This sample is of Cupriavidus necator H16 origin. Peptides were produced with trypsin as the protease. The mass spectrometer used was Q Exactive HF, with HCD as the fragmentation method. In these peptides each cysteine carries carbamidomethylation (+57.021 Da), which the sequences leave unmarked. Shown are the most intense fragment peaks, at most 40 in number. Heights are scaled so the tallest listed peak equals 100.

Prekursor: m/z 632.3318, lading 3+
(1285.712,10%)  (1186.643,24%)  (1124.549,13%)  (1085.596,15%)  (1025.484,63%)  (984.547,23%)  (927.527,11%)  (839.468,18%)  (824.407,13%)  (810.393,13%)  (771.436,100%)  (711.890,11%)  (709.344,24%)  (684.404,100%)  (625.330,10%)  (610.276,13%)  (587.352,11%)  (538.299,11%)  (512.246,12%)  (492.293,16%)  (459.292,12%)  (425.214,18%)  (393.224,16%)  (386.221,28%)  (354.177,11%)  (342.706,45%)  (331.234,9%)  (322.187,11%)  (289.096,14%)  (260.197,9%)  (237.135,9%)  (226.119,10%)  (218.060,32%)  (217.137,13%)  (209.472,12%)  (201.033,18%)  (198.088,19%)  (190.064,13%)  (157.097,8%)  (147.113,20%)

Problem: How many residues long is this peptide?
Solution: Residues: 19.

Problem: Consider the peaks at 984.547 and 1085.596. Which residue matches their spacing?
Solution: That is a gap of 101.049, so it matches threonine (T) (residue mass 101.048).

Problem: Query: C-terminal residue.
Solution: Residue: lysine (K).

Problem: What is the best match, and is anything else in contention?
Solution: GCAAIHVTTGGVSPQQAIK, 99%

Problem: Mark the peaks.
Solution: {"y1": 147.113, "internal-GV": 157.097, "a2": 190.064, "b2": 218.060, "internal-PQ": 226.119, "internal-HV": 237.135, "y2": 260.197, "b3": 289.096, "internal-AIH": 322.187, "y3": 331.234, "y6++": 342.706, "internal-PQQ": 354.177, "y7++": 386.221, "internal-AAIH": 393.224, "internal-PQQA": 425.214, "y4": 459.292, "internal-PQQAI": 538.299, "y5": 587.352, "b6": 610.276, "y6": 684.404, "b7": 709.344, "y14++": 711.890, "y7": 771.436, "b8": 810.393, "y17++": 839.468, "y9": 927.527, "y10": 984.547, "b11": 1025.484, "y11": 1085.596, "b12": 1124.549, "y12": 1186.643, "y13": 1285.712}